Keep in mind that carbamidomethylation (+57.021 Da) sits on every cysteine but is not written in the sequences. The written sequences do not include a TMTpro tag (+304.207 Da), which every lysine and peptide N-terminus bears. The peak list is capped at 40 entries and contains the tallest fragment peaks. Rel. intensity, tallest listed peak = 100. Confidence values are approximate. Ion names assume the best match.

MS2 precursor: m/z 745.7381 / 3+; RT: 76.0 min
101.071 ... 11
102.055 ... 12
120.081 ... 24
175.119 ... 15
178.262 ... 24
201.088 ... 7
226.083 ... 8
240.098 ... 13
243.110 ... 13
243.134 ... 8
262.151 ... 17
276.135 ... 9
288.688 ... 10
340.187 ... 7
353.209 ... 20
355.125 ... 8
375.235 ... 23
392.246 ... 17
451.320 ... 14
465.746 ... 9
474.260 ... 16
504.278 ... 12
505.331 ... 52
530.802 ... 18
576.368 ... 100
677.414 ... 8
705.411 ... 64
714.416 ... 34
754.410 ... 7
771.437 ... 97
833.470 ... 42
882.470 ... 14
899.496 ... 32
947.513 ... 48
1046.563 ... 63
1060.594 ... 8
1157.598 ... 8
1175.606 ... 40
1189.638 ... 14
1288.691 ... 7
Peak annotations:
  175.119 y1
  262.151 y2
  375.235 y3
  504.278 y4
  714.416 y6
  771.437 y7
  899.496 y8
  1046.563 y9
  1175.606 y10
  1288.691 y11
  392.246 b1
  505.331 b2
  576.368 b3
  705.411 b4
  833.470 b5
  947.513 b6
  1060.594 b7
  1189.638 b8
  754.410 y7-NH3
  882.470 y8-NH3
  1157.598 y10-H2O
  677.414 a4
  201.088 internal AE
  243.110 internal QN
  243.134 internal LE
  276.135 internal FQ
  340.187 internal PLE
  101.071 Q immonium
  102.055 E immonium
  120.081 F immonium
Best candidate: SLAEQNLEFQGPLEISR
Confidence: 99%
Formula: C92[13C]7H160N24[15N]2O32 | Intensity explained: 85% | Cleavages seen: 15 of 16 | From protein: Vacuolar protein sorting-associated protein 37C (Vps37c, Q8R105) | Protein positions: 48-64 | Taxon: Mus musculus | Precursor neutral mass: 2234.192 Da | Stretches of unproven order: P12-L13

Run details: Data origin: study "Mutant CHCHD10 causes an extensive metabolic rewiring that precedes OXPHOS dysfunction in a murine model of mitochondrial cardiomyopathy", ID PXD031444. Species sampled: Mus musculus. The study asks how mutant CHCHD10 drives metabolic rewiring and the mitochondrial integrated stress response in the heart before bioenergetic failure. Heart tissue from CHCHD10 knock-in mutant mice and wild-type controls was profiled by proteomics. Conditions of this sample: material: heart. The protease here was trypsin. Instrument = Orbitrap Fusion Lumos; fragmentation = HCD.